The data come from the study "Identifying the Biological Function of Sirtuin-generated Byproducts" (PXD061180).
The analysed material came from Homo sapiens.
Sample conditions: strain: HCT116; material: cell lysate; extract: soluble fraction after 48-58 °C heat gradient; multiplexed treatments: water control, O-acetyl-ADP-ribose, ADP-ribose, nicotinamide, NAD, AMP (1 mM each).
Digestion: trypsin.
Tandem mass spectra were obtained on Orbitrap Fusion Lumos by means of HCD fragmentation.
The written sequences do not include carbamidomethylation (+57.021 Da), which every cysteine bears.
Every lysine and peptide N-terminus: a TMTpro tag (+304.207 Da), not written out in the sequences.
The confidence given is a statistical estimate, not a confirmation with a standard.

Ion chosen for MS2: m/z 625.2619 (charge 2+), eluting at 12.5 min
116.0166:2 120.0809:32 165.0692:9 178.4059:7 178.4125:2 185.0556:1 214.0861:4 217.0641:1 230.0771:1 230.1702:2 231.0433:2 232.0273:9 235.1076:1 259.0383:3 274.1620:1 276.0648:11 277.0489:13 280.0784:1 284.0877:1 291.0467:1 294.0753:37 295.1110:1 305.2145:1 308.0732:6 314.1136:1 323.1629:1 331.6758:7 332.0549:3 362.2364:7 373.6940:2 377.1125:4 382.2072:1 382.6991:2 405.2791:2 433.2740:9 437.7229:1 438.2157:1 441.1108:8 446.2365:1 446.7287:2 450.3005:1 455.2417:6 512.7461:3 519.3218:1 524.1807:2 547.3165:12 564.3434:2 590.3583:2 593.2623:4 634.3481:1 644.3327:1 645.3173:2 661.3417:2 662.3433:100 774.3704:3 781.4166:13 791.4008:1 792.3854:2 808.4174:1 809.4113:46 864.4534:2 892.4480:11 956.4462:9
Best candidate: GANDFM[Oxidation]CD, probability 0.99
Mods: oxidation on M6
Molecular formula: C44[13C]7H77N11[15N]2O19S2
Explained intensity: 76%
Cleavages seen: 6 of 7
Species: Homo sapiens
Assignments: 662.3433 b4 | 809.4113 b5 | 294.0753 y2 | 120.0809 immonium F | 781.4166 a5 | 547.3165 b3 | 276.0648 y2-H2O | 892.4480 b6-CH4SO | 956.4462 b6 | 433.2740 b2 | 441.1108 y3 | 362.2364 b1 | 308.0732 internal M[Oxidation]C | 593.2623 p-CH4SO++ | 377.1125 y3-CH4SO | 645.3173 b4-NH3 | 792.3854 b5-NH3 | 524.1807 y4-CH4SO | 405.2791 a2 | 305.2145 whole tag | 519.3218 a3 | 295.1110 internal FM[Oxidation] | 644.3327 b4-H2O | 791.4008 b5-H2O | 280.0784 internal M[Oxidation]C-CO | 634.3481 a4 | 230.0771 internal ND